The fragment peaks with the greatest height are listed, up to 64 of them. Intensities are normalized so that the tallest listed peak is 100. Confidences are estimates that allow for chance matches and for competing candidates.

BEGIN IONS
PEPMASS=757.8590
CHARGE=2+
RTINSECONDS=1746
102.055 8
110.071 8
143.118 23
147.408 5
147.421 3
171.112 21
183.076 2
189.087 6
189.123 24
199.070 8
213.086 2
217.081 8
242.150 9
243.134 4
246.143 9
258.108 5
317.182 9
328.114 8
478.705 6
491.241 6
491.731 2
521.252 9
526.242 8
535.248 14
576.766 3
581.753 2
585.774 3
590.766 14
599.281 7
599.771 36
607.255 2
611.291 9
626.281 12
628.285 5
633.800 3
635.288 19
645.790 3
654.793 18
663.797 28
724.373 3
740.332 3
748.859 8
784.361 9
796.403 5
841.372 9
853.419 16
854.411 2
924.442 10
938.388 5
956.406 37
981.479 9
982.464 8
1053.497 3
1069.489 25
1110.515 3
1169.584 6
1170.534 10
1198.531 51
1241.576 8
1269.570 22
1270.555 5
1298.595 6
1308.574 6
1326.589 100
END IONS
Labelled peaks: y2+ = 189.12, y3+ = 246.14, y4+ = 317.18, y12+ = 1169.58, b2+ = 217.08, b7+ = 784.36, b8+ = 841.37, b9+ = 956.41, b9++ = 478.71, b10+ = 1069.49, b10++ = 535.25, b11+ = 1198.53, b11++ = 599.77, b12+ = 1269.57, b12++ = 635.29, b13+ = 1326.59, b13++ = 663.80, y2-H2O+ = 171.11, b2-H2O+ = 199.07, b3-H2O+ = 328.11, b9-H2O+ = 938.39, b10-H2O++ = 526.24, b11-H2O++ = 590.77, b12-H2O++ = 626.28, b13-H2O+ = 1308.57, b13-H2O++ = 654.79, a2+ = 189.09, a11+ = 1170.53, a12+ = 1241.58, a13+ = 1298.60, int(AGL) = 242.15, int(LE) = 243.13, int(EAG) = 258.11, Imm-E = 102.06, b12+ iso1 = 1270.56
Peptide call: DTEGPRQGDLEAGLG - firm
PTMs: none
Molecular formula: C61H99N19O26
Calculated monoisotopic mass: 1513.7009 Da
Error: +1.7 ppm
Explained intensity: 78%
Measured neutral mass: 1513.703 Da
Stretches of unproven order: D1-T2, G4-Q7, L14-G15

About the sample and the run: Conditions of this sample: run type: standard; material: synthetic tryptic peptide pool. Tandem mass spectra were obtained on Orbitrap Fusion ETD by means of HCD fragmentation. Material: synthetic peptides.